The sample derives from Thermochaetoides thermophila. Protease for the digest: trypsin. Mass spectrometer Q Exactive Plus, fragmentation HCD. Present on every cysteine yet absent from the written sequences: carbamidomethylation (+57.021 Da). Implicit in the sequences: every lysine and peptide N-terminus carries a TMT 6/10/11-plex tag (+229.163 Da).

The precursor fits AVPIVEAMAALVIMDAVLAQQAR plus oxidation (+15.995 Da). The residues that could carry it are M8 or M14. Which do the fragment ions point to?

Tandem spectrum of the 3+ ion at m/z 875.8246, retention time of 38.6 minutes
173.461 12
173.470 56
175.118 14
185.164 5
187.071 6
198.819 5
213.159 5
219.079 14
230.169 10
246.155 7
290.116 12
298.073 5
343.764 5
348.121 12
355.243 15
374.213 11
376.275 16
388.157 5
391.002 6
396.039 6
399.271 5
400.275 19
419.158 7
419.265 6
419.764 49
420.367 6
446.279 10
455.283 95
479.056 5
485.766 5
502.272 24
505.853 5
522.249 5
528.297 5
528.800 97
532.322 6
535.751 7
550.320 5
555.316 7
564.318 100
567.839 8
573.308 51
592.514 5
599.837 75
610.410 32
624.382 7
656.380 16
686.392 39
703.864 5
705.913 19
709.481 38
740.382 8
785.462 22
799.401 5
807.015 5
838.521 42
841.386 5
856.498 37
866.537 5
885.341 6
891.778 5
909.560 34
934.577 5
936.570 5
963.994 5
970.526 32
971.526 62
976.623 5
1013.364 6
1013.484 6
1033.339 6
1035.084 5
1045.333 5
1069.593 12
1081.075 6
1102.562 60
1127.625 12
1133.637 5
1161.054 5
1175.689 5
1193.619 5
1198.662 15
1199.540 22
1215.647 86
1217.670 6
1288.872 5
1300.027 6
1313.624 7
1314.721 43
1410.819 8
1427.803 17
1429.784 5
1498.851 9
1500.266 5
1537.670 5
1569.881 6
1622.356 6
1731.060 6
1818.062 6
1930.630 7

It is M8, and not M14, that fits y10 at 1102.562, y11 at 1215.647 and y12 at 1314.721. Site = M8; peptide = AVPIVEAM(ox)AALVIMDAVLAQQAR.

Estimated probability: 99%
Marked peaks: y11 = 1215.647 | y9 = 971.526 | y10 = 1102.562 | y5 = 573.308 | y12 = 1314.721 | b6 = 838.521 | y6 = 686.392 | b5 = 709.481 | y8 = 856.498 | b7 = 909.560 | b4 = 610.410 | y4 = 502.272 | y7 = 785.462 | b2 = 400.275 | y13 = 1427.803 | b10 = 1198.662 | y1 = 175.118 | AM(ox) internal = 219.079 | AM(ox)A internal = 290.116 | b9 = 1127.625 | EAM(ox) internal = 348.121 | y3 = 374.213 | whole tag = 230.169 | y14 = 1498.851 | b12 = 1410.819 | y2 = 246.155 | EAM(ox)A internal = 419.158 | DA internal = 187.071 | y15 = 1569.881 | IV internal = 213.159 | IV-CO internal = 185.164